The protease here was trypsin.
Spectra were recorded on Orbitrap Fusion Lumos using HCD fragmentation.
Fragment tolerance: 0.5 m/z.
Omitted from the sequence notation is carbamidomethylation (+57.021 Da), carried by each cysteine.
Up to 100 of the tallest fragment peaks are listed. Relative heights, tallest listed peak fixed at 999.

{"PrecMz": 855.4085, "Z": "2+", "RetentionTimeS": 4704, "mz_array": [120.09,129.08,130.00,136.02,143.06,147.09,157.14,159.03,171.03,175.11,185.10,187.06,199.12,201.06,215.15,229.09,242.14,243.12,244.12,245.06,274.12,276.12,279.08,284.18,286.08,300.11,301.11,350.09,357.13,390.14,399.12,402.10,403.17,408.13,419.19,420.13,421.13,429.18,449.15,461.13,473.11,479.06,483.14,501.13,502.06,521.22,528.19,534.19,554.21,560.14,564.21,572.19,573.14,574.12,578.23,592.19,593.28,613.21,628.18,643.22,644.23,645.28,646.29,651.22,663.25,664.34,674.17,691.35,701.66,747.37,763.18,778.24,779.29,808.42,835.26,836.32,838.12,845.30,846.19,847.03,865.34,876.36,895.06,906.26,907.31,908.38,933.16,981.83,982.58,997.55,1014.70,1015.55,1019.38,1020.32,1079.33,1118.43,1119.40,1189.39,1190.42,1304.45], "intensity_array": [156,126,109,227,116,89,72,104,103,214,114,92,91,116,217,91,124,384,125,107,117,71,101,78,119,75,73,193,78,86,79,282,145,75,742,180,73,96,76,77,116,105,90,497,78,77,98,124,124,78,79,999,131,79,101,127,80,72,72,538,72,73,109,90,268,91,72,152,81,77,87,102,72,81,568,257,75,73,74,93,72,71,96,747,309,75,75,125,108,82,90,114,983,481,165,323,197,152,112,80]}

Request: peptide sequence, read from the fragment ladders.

Precursor m/z 855.4085 at 2+ works out to 1708.802 Da neutral mass.

y series, reading in from the C-terminus, initial value water plus a proton (19.018):
y1 175.11: +156.09 = R
y3 419.19: +244.08 = a gap that fits D + E, or F + P, or L/I + M, or M(+15.99) + P (order open)
y4 534.19: +115.00 = D
y5 663.25: +129.06 = E
y6 778.24: +114.99 = D
y7 835.26: +57.02 = G
y8 906.26: +71.00 = A
y9 1019.38: +113.12 = L/I
y10 1118.43: +99.05 = V
y11 1189.39: +70.96 = A
y12 1304.45: +115.06 = D
Difference between MH+ and the last y ion: 405.36 = a stretch that the mass alone does not identify

Reading the b ions from the N-terminus, with a proton (1.007) as the start:
b2 243.12: +242.11 = a gap that fits E + L/I, or K/Q + N (order open)
b4 521.22: +278.10 = a gap that fits D + Y, or F + M, or M + M(+15.99) (order open)
b5 592.19: +70.97 = A
b6 691.35: +99.16 = V

Joining the ladders at b 243.12 and y 1304.45: 163.25 = Y

Sequence with mass gaps: [242.11 Da]YDAVLAGDED[244.08 Da]R. Read L as L or I.

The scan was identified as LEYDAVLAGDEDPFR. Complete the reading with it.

LE weighs 242.127, for the gap of 242.11.
PF weighs 244.121, for the gap of 244.08.
The peptide's calculated mass is 1708.794 Da.

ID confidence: 0.99
Peak assignments: y9 1019.38, y8 906.26, y3 419.19, y7 835.26, y9 isotope 1020.32, b2 243.12, y10 1118.43, y8 isotope 907.31, y3-NH3 402.10, y5 663.25, y7 isotope 836.32, immonium Y 136.02, a2 215.15, y1 175.11, y10 isotope 1119.40, y3 isotope 420.13, immonium F 120.09, b6 691.35, y11 1189.39, b5 592.19, y4 534.19, y11 isotope 1190.42, y5-NH3 646.29, y6 778.24, y5 isotope 664.34, y12 1304.45, a5 564.21, b4 521.22, y5-H2O 645.28, y1-H2O 157.14